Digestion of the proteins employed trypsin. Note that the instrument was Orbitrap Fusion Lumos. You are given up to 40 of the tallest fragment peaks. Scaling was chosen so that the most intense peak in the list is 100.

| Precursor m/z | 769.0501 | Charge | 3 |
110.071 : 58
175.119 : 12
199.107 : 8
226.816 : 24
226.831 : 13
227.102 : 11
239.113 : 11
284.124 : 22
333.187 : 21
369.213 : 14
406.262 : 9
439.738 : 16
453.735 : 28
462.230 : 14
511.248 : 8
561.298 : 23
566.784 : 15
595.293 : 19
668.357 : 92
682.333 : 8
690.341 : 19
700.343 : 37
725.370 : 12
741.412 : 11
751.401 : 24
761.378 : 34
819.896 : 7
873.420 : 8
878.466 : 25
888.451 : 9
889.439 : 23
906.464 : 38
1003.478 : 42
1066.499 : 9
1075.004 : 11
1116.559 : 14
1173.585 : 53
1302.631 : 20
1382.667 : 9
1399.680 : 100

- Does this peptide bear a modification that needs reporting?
  Modified: yes (a TMTpro tag on the N-terminus).

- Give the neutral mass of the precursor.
  Multiplying (m/z − 1.00728) by 3 gives a neutral mass of 2304.128 Da.

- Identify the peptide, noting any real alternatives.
  (tmtpro)-TFDTHPEGLNQAEVESAR (99%)

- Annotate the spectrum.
  175.119 [y1], 333.187 [y3], 462.230 [y4], 561.298 [y5], 690.341 [y6], 761.378 [y7], 889.439 [y8], 1003.478 [y9], 1116.559 [y10], 1173.585 [y11], 1302.631 [y12], 1399.680 [y13], 700.343 [y13++], 406.262 [b1], 668.357 [b3], 906.464 [b5], 453.735 [b5++], 566.784 [b7++], 595.293 [b8++], 751.401 [b4-H2O], 888.451 [b5-H2O], 878.466 [a5], 199.107 [internal-PE-CO], 227.102 [internal-PE], 239.113 [internal-TH], 284.124 [internal-PEG], 511.248 [internal-PEGLN], 110.071 [imm H]

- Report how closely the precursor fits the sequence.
  From the calculated m/z, 769.0508, an error of -1.0 ppm follows.

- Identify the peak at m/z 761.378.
  m/z 761.378: y7, the last 7 residues (AEVESAR), charge 1+.